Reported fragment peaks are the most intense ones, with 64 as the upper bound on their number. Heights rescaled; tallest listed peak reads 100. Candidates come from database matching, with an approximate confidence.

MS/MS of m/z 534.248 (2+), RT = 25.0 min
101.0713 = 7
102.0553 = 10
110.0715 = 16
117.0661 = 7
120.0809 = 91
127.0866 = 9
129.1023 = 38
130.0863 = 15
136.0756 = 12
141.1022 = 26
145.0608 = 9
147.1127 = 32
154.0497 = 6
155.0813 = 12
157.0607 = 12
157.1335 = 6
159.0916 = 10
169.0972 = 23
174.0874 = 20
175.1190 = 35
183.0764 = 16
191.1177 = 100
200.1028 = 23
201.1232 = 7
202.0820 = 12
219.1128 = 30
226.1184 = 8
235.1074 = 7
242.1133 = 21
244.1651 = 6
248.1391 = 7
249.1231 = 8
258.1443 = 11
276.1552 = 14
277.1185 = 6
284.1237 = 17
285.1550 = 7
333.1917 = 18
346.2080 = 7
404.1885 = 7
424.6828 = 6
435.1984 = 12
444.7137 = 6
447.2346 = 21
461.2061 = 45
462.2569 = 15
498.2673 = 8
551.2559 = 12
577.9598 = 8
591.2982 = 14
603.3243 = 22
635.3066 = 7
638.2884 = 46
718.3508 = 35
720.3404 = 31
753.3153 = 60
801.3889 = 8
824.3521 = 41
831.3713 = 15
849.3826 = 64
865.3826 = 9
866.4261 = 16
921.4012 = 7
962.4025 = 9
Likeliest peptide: AFEEESVEK
P(correct): 99%
Matched intensity: 38%; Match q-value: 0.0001; Organism: Mus musculus; Observed mass: 1066.481 Da; Stretches of unproven order: A1-F2, S6-V7
Peak assignments: imm(E) (102.0553) | imm(F) (120.0809) | y1-H2O (129.1023) | y1-NH3 (130.0863) | y1 (147.1127) | a2 (191.1177) | b2 (219.1128) | y2-H2O (258.1443) | y2 (276.1552) | y4 (462.2569) | y5 (591.2982) | y6 (720.3404) | y7-H2O (831.3713) | y7 (849.3826)
Probable co-eluting peptide: NSM(+15.99)DGVNWK [z=2] - b2 (202.0820) | y2 (333.1917) | y3 (447.2346) | y5 (603.3243) | y6 (718.3508) | y7 (865.3826)

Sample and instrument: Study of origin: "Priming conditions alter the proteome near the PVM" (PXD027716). The sample was obtained from Mus musculus. Experimental condition: strain: T. gondii ME49 expressing GFP and luciferase; material: bone marrow-derived dendritic cells; treatment: Toxoplasma gondii infection; time: 2 h post-infection. Protease used: trypsin. Fragmentation was carried out by HCD, with Q Exactive HF as the instrument.